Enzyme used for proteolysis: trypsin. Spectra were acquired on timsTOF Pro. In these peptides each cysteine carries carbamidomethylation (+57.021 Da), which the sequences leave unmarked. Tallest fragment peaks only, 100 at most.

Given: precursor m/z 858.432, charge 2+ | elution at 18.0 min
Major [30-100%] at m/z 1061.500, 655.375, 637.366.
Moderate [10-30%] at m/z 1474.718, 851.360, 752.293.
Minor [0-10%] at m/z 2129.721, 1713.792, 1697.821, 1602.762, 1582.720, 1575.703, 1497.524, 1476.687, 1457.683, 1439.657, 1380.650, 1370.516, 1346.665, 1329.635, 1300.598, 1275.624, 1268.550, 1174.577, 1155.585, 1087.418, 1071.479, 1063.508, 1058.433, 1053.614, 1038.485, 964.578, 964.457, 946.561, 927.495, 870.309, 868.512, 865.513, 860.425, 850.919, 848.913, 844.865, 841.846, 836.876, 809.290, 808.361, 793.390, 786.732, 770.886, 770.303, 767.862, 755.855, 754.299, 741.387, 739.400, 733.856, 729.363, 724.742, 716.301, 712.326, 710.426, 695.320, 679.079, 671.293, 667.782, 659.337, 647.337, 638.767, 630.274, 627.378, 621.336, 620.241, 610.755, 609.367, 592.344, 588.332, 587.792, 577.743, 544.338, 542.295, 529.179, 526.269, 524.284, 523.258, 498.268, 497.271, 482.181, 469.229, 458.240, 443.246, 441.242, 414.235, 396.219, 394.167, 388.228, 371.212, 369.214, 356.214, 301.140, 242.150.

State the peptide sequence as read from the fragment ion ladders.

Converting the precursor at m/z 858.432 (2+) to neutral mass gives 1714.849 Da.

With water plus a proton (19.018) as the starting point, the y ladder from the C-terminus reads:
y(n) 752.293: +733.275 = unidentified residues
y(n) 851.360: +99.067 = V
y(n) 964.457: +113.097 = L/I
y(n) 1061.500: +97.043 = P
y(n) 1174.577: +113.077 = L/I
y(n) 1275.624: +101.047 = T
y(n) 1346.665: +71.041 = A
y(n) 1474.718: +128.053 = Q
y(n) 1602.762: +128.044 = Q
Going from the last y ion to the whole peptide (MH+): 113.09 = L/I

For the b series, read from the N-terminus and start from a proton (1.007):
b2 242.150: +241.143 = perhaps L/I + Q (order unknown)
b4 441.242: +199.092 = perhaps A + Q (order unknown)
b5 542.295: +101.053 = T
b6 655.375: +113.080 = L/I
b8 865.513: +210.138 = perhaps L/I + P (order unknown)
b9 964.578: +99.065 = V
Step from the final b ion to the whole peptide (MH+ - H2O): 733.27 = unidentified residues

Partial sequence: LQQATLPLV[733.275 Da]. L stands for leucine or isoleucine, which have the same mass.

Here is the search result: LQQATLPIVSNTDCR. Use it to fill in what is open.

- SNTDC[Carbamidomethyl]R: calculated 733.281, observed 733.275
Its calculated mass is 1714.867 Da, and the precursor gives 1714.849.

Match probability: 99%
Peak labels:
- y6, 752.293
- y7, 851.360
- y8, 964.457
- y9, 1061.500
- y10, 1174.577
- y10++, 587.792
- y11, 1275.624
- y12, 1346.665
- y13, 1474.718
- y14, 1602.762
- b2, 242.150
- b4, 441.242
- b5, 542.295
- b6, 655.375
- b8, 865.513
- b9, 964.578
- y12-NH3, 1329.635
- y13-NH3, 1457.683
- y13-NH3++, 729.363
- y14-NH3++, 793.390
- b5-H2O, 524.284
- b6-H2O, 637.366
- b9-H2O, 946.561
- a6, 627.378
- internal QATL, 414.235